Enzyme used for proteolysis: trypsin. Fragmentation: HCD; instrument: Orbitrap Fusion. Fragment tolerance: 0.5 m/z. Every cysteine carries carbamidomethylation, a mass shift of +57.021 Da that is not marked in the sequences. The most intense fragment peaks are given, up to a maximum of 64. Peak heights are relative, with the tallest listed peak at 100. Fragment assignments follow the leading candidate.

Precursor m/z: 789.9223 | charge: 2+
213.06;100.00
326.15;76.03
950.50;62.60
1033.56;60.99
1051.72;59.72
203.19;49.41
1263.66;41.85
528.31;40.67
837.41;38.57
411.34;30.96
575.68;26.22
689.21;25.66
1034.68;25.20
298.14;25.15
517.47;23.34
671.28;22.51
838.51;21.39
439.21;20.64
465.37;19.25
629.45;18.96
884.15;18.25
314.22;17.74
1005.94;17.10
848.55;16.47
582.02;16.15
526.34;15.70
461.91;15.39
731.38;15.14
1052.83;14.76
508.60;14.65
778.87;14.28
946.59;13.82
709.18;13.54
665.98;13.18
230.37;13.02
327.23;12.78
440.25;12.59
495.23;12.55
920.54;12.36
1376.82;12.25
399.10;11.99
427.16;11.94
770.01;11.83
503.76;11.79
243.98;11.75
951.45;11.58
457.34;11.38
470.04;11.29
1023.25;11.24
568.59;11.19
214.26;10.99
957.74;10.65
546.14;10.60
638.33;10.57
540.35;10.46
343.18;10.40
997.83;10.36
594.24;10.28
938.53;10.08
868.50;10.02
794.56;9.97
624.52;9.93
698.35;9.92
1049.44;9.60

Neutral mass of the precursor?
Taking the proton mass 1.00728 off the m/z and then multiplying by 2 gives 1577.830 Da.

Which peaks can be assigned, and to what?
203.19 (y2), 528.31 (y5), 629.45 (y6), 465.37 (b4), 594.24 (b5), 837.41 (b7), 950.50 (b8), 1051.72 (b9), 526.34 (b9 2+), 1263.66 (b11), 1376.82 (b12), 1033.56 (b9-H2O), 838.51 (b7 isotope), 951.45 (b8 isotope), 1034.68 (b9-H2O isotope), 1052.83 (b9 isotope)

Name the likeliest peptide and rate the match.
ITHLEDQITPDIIA (confidence 0.99)

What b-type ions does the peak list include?
b4, b5, b7, b8, b9, b11 and b12.

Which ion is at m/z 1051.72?
m/z: 1051.72 | Ion: b9 | Description: the first 9 residues (ITHLEDQIT), charge 1+

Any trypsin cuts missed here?
Zero.